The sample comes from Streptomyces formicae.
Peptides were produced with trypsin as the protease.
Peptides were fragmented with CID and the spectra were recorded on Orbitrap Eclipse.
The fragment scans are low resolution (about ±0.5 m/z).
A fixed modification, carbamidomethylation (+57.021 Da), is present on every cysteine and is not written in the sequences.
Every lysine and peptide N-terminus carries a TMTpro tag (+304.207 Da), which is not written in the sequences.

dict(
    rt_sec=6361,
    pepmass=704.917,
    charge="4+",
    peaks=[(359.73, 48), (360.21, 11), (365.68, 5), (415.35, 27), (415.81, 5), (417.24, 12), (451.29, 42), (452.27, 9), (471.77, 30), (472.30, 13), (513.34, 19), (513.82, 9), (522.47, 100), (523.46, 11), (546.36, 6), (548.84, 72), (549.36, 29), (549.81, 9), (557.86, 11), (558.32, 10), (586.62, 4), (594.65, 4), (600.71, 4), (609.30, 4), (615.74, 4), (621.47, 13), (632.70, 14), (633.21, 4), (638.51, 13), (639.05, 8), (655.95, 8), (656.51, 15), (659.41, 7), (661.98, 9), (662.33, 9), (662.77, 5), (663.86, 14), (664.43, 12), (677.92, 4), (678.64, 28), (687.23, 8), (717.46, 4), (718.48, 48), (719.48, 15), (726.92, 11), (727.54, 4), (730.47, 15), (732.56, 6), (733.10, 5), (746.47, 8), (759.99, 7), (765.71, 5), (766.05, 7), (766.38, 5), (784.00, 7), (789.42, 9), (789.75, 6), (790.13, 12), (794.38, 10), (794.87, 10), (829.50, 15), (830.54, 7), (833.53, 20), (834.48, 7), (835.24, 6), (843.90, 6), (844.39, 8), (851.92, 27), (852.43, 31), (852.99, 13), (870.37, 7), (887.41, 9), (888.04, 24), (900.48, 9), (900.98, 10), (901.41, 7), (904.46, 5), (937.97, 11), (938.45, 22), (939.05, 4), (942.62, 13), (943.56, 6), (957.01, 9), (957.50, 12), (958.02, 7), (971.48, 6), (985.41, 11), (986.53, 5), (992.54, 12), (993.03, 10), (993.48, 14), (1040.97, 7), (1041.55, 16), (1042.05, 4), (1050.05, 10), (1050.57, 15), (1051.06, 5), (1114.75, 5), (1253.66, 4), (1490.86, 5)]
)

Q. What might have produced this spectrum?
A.
* GLALAVLTADCTPVLLADPVAK 0.99

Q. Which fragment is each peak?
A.
mz,ion
451.29,y1 +K
522.47,y2 +A
621.47,y3 +V
718.48,y4 +P
359.73,y4++
833.53,y5 +D
417.24,y5++
904.46,y6 +A
852.43,y13++
887.41,y14++ +A
937.97,y15++ +T
546.36,b3 +GLA
659.41,b4 +L
730.47,b5 +A
829.50,b6 +V
942.62,b7 +L
1114.75,b9 +TA
1490.86,b12 +DCT
900.98,b15++ +PVL
957.01,b16++ +L
992.54,b17++ +A
1050.57,b18++ +D
794.38,y12++ or b13++
452.27,y1 isotope
523.46,y2 isotope
719.48,y4 isotope
830.54,b6 isotope
834.48,y5 isotope
943.56,b7 isotope

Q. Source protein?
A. Purine nucleoside phosphorylase (KY5_2061c, A0A291Q5T4), residues 97 to 118.

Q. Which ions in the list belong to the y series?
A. y1, y2, y3, y4, y5, y6, y13, y14 and y15.

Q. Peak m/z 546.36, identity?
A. You are looking at b3 at m/z 546.36, which corresponds to the first 3 residues (GLA), charge 1+.

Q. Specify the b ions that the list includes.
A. b3, b4, b5, b6, b7, b9, b12, b15, b16, b17 and b18.